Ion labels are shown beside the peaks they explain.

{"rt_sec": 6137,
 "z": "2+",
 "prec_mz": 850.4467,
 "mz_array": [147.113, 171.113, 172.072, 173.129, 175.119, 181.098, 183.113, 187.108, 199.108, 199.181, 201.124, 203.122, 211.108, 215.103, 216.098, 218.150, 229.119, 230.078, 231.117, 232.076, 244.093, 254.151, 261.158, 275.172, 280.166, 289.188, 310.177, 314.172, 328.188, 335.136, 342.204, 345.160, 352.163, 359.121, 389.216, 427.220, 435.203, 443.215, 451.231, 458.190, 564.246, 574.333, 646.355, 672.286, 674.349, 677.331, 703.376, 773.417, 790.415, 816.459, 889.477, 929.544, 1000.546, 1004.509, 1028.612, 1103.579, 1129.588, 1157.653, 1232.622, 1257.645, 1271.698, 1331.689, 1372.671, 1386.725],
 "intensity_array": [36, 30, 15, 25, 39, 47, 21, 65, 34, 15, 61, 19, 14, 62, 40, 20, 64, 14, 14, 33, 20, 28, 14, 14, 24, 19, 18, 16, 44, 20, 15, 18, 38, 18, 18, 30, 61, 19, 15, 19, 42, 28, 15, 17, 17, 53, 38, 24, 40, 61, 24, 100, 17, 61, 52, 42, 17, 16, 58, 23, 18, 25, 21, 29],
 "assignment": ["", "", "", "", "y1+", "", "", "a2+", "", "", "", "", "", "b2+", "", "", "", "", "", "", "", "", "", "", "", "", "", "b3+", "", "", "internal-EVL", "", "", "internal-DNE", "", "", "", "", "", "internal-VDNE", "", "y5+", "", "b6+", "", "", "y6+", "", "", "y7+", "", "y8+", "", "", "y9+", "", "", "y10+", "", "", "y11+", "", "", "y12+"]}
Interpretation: DVVDNEVLLENVVSR (99%)
Theoretical neutral mass: 1698.8788 Da; Mass error: +0.0 ppm; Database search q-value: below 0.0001; Source protein: inorganic diphosphatase (HMPREF0397_1038, D5RCV3); Location: 515-529; Organism: Fusobacterium nucleatum; Measured neutral mass: 1698.879 Da; Order not shown by the fragments: D1-V2, N11-S14

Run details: Species: Fusobacterium nucleatum subsp. nucleatum ATCC 23726. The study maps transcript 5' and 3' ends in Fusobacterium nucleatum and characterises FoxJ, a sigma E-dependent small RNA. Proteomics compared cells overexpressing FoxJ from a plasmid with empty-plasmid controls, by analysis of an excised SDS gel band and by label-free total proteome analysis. Experimental condition: strain: ATCC 23726; material: cells; genome: NZ_CP028109.1. The digestion used trypsin. MS2 spectra: HCD, acquired on Orbitrap Fusion.